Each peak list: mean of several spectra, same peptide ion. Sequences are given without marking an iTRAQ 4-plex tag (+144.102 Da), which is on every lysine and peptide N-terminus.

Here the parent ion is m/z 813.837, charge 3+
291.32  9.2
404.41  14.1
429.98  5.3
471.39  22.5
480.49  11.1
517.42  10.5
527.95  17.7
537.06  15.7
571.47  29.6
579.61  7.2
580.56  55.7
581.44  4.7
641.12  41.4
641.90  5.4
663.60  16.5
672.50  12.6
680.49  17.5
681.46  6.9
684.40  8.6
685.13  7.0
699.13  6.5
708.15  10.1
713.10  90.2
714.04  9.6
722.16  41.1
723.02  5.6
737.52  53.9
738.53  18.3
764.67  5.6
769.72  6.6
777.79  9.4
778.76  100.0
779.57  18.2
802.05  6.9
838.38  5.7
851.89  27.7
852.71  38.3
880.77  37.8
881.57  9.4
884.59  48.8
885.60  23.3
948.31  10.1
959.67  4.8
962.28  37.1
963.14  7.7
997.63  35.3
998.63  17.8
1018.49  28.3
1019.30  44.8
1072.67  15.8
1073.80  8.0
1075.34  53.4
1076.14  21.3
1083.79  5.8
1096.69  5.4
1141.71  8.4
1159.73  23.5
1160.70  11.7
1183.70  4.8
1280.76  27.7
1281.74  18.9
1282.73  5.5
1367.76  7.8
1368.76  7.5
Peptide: KITNLTLSPSVIFGYLLK
Posterior probability: 0.99
Monoisotopic mass: 2438.4878 Da; Backbone bonds with an ion: 13 of 17
Ions assigned:
291.32  9.2 = y1
404.41  14.1 = y2
429.98  5.3 = b5^2+
471.39  22.5 = n/a
480.49  11.1 = b6^2+
517.42  10.5 = y3
527.95  17.7 = n/a
537.06  15.7 = b7^2+
571.47  29.6 = n/a
579.61  7.2 = n/a
580.56  55.7 = b8^2+
581.44  4.7 = n/a
641.12  41.4 = y10^2+
641.90  5.4 = n/a
663.60  16.5 = b10-H2O^2+
672.50  12.6 = b10^2+
680.49  17.5 = y4
681.46  6.9 = y4 isotope
684.40  8.6 = y11^2+
685.13  7.0 = n/a
699.13  6.5 = n/a
708.15  10.1 = n/a
713.10  90.2 = b11-H2O^2+
714.04  9.6 = n/a
722.16  41.1 = b11^2+
723.02  5.6 = n/a
737.52  53.9 = y5
738.53  18.3 = y5 isotope
764.67  5.6 = n/a
769.72  6.6 = b12-H2O^2+
777.79  9.4 = n/a
778.76  100.0 = b12^2+
779.57  18.2 = n/a
802.05  6.9 = n/a
838.38  5.7 = n/a
851.89  27.7 = b13^2+
852.71  38.3 = n/a
880.77  37.8 = b14^2+
881.57  9.4 = n/a
884.59  48.8 = y6
885.60  23.3 = y6 isotope
948.31  10.1 = n/a
959.67  4.8 = b6
962.28  37.1 = b15^2+
963.14  7.7 = n/a
997.63  35.3 = y7
998.63  17.8 = y7 isotope
1018.49  28.3 = b16^2+
1019.30  44.8 = n/a
1072.67  15.8 = b7
1073.80  8.0 = b7 isotope
1075.34  53.4 = b17^2+
1076.14  21.3 = n/a
1083.79  5.8 = n/a
1096.69  5.4 = y8
1141.71  8.4 = b8-H2O
1159.73  23.5 = b8
1160.70  11.7 = b8 isotope
1183.70  4.8 = y9
1280.76  27.7 = y10
1281.74  18.9 = y10 isotope
1282.73  5.5 = n/a
1367.76  7.8 = y11
1368.76  7.5 = y11 isotope

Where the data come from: Source organism: Arabidopsis thaliana. Frag. method: CID. Fragments were measured at unit resolution, so match them within 0.5 m/z.